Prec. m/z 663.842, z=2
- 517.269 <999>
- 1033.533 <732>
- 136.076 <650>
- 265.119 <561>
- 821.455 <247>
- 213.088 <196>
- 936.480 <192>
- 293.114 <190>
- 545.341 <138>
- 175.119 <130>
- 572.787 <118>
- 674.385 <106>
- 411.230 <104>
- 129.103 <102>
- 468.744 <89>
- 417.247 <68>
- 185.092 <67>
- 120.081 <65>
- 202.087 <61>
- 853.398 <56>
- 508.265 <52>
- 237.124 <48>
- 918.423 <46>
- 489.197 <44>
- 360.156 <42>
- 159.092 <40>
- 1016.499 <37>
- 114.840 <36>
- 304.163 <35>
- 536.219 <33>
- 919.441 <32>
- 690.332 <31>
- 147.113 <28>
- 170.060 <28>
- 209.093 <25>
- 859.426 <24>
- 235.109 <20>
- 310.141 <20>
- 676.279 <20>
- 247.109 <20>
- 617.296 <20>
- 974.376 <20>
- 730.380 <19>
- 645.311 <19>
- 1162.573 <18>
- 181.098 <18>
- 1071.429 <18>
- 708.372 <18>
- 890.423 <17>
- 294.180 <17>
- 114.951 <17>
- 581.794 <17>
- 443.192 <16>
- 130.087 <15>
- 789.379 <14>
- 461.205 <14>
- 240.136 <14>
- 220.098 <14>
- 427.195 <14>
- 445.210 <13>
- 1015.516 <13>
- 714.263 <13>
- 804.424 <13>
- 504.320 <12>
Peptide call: KFDVEEFKER
Match probability: 70%
Close rivals: YRGEFEERLK, 10%; something unlisted, 20%
Different peptides fit this precursor.
Precursor neutral mass: 1325.669 Da
Interpreted peaks (first sequence):
- immonium F, 120.081
- y1, 175.119
- y2, 304.163
- y7++, 468.744
- y5, 708.372
- y7, 936.480

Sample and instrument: Species of origin: Arabidopsis thaliana. Digestion enzyme: trypsin. Acquired on Orbitrap Exploris 240 with HCD.